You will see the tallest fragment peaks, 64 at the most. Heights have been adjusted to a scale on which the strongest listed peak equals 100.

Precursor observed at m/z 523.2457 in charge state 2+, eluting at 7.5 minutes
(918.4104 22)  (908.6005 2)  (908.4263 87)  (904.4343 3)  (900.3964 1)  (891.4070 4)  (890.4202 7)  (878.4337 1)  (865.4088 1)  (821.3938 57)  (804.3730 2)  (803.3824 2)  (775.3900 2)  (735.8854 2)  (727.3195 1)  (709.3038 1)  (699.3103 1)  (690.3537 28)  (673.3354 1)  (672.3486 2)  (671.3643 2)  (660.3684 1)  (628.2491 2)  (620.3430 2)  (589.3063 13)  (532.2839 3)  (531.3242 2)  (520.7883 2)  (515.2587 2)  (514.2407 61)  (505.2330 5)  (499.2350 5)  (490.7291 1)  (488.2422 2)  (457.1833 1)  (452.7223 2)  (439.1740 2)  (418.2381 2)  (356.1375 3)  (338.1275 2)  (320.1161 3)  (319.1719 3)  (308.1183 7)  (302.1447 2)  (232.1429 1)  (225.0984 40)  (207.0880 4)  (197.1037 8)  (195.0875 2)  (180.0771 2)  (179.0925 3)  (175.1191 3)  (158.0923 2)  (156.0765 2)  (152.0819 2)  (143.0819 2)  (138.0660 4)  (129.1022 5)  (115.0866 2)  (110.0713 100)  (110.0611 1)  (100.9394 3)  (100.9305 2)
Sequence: HSMTGNVSGR
Confidence in the match: 0.99
Close rivals: -
Mods: none; Elemental formula: C40H68N16O15S; Calculated monoisotopic mass: 1044.4771 Da; Intensity explained: 82%; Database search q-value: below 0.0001; Species: Akkermansia muciniphila; Precursor neutral mass: 1044.477 Da
Peak labels:
y1 175.1191
y2 232.1429
y3 319.1719
y4 418.2381
y5 532.2839
y6 589.3063
y7 690.3537
y8 821.3938
y9 908.4263
b2 225.0984
b3 356.1375
b4 457.1833
b6 628.2491
b7 727.3195
y1-NH3 158.0923
y3-NH3 302.1447
y5-NH3 515.2587
y7-H2O 672.3486
y8-H2O 803.3824
y8-NH3 804.3730
y9-H2O 890.4202
y9-NH3 891.4070
b2-H2O 207.0880
b3-H2O 338.1275
b4-H2O 439.1740
b7-H2O 709.3038
a2 197.1037
precursor-H2O++ 514.2407
imm H 110.0713
Likely interfering peptide: AAEDEVKER [z=2] - b2 143.0819, y4 531.3242, y5 660.3684, y6 775.3900, y7 904.4343

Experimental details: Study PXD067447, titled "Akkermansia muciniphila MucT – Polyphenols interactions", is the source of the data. Sample origin: Akkermansia muciniphila ATCC BAA-835. Sample details: strain: MucT (ATCC BAA-835); material: cells; medium: basal medium; treatment: vehicle control; time: 12 h. Proteolysis: trypsin. Fragmentation was carried out by HCD, with Orbitrap Exploris 480 as the instrument.